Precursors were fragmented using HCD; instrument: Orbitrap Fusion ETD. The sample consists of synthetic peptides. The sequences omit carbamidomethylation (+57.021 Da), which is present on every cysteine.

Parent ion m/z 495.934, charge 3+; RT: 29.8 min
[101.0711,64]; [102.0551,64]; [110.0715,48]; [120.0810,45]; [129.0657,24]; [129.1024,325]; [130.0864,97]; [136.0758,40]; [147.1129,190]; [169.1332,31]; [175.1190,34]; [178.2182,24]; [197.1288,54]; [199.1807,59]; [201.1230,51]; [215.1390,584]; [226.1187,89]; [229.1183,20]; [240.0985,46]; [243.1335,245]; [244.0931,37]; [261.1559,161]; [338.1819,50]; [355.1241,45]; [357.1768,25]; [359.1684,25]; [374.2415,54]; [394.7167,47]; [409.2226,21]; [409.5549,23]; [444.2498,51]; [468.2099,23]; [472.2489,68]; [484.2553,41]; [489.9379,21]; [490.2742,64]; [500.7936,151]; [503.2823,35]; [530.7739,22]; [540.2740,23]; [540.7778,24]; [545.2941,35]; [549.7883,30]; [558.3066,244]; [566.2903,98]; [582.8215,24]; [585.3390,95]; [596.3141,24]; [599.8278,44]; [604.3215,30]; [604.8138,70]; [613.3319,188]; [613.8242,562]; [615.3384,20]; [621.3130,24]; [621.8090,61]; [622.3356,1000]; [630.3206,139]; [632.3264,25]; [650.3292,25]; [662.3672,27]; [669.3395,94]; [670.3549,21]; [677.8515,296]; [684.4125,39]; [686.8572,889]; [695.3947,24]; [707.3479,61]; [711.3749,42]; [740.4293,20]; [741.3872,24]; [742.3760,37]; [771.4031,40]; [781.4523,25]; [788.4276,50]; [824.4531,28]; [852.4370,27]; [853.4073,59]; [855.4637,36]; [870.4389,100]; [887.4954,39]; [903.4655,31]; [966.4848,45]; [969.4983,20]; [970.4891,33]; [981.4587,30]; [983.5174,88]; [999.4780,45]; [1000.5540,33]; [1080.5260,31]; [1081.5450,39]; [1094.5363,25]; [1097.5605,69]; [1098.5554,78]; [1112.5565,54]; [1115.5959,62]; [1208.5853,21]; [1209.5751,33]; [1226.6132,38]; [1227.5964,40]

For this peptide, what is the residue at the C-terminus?
Lysine, i.e. K.

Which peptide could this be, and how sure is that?
LEQDLVREELNK, confident, 99%

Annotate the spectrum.
Imm-Q: 101.0711
Imm-E: 102.0551
y1-H2O: 129.1024
y1-NH3: 130.0864
y1: 147.1129
DL-CO internal: 201.1230
a2: 215.1390
DL internal: 229.1183
b2: 243.1335
QD internal: 244.0931
y2: 261.1559
QDL internal: 357.1768
y3: 374.2415
y6++: 394.7167
y7++: 444.2498
b4-H2O: 468.2099
y8++: 500.7936
y4: 503.2823
y9-NH3++: 549.7883
y9++: 558.3066
b10-H2O++: 604.3215
b10-NH3++: 604.8138
y10-NH3++: 613.8242
y10++: 622.3356
y5: 632.3264
y11-H2O++: 677.8515
y11++: 686.8572
y6-NH3: 771.4031
y6: 788.4276
y7: 887.4954
b8-NH3: 966.4848
b8: 983.5174
b9: 1112.5565
y9: 1115.5959

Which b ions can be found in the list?
b2, b8 and b9.

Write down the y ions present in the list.
y1, y2, y3, y4, y5, y6, y7, y8, y9, y10 and y11.

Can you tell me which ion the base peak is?
Ion y10++ is the peak at m/z 622.3356: the last 10 residues (QDLVREELNK), charge 2+.